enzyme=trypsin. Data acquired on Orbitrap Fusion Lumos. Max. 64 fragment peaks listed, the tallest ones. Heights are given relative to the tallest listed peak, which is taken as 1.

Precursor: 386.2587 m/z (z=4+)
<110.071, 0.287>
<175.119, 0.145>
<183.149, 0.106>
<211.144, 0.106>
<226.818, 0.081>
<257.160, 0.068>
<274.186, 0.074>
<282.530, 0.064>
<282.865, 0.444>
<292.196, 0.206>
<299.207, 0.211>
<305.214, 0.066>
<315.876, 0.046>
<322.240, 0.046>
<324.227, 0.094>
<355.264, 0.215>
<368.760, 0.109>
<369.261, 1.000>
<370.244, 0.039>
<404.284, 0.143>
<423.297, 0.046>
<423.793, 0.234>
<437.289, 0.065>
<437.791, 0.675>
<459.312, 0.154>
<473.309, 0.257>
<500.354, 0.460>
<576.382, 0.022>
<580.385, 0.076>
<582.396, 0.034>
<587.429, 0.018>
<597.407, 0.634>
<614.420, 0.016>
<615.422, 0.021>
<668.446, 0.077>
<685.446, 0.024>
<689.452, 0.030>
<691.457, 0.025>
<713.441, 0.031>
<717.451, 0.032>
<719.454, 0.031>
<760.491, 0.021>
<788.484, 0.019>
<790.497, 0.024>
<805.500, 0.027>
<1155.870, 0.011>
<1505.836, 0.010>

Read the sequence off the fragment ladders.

Precursor m/z 386.2587 at 4+ works out to 1541.006 Da neutral mass.

Take water plus a proton (19.018) as the start and read the y series from the C-terminus:
y1 175.119: +156.101 = R
y2 274.186: +99.067 = V
y4 500.354: +226.168 = tentatively L/I + L/I
y5 597.407: +97.053 = P
y6 668.446: +71.039 = A
y7 805.500: +137.054 = H
Going from the last y ion to the whole peptide (MH+): 736.51 = K(+304.21) with the terminal +304.21

So far the sequence reads (+304.21)-K(+304.21)HAP(226.168 Da)VR, with masses in place of the unread parts.

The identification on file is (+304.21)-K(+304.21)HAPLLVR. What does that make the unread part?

LL accounts for the 226.168 gap (calc. 226.168).
Total: 1541.006 Da calculated, 1541.006 Da from the precursor.

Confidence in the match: 99%
Identified fragments:
imm H: 110.071
y1: 175.119
internal PL-CO: 183.149
internal PL: 211.144
y2-NH3: 257.160
y2: 274.186
b2^3+: 292.196
y5^2+: 299.207
cleaved tag: 305.214
b3^3+: 315.876
internal PLL: 324.227
b1^2+: 369.261
y3-NH3: 370.244
internal PLLV: 423.297
b2^2+: 437.791
b3^2+: 473.309
y4: 500.354
y5-NH3: 580.385
y5: 597.407
y6: 668.446
y7-NH3: 788.484
y7: 805.500